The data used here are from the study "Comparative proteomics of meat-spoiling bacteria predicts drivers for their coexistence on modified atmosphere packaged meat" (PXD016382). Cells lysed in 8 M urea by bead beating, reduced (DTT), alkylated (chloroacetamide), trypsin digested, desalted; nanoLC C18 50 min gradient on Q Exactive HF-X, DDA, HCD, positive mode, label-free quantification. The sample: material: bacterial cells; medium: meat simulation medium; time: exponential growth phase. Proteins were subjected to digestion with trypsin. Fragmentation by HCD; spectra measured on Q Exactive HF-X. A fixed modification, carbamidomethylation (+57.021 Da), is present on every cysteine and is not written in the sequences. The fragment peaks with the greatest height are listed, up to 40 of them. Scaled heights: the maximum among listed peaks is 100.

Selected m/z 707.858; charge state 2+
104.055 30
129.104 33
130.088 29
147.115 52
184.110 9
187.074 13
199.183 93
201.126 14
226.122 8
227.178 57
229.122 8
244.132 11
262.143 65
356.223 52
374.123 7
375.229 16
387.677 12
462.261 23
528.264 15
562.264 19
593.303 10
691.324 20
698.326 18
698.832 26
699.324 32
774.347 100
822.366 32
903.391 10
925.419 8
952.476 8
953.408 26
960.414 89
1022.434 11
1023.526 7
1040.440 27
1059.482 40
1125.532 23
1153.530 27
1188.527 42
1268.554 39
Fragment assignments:
y5 562.264
y7 774.347
y7 2+ 387.677
y8 903.391
y9 960.414
y10 1059.482
y11 1188.527
b2 227.178
b3 356.223
a2 199.183
internal GE 187.074
internal EV-CO 201.126
internal EV 229.122
Call: LIEVGEPDSEGNR (90%)
PTMs: none
Calculated monoisotopic mass: 1413.6736 Da
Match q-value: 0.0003
Measured neutral mass: 1413.701 Da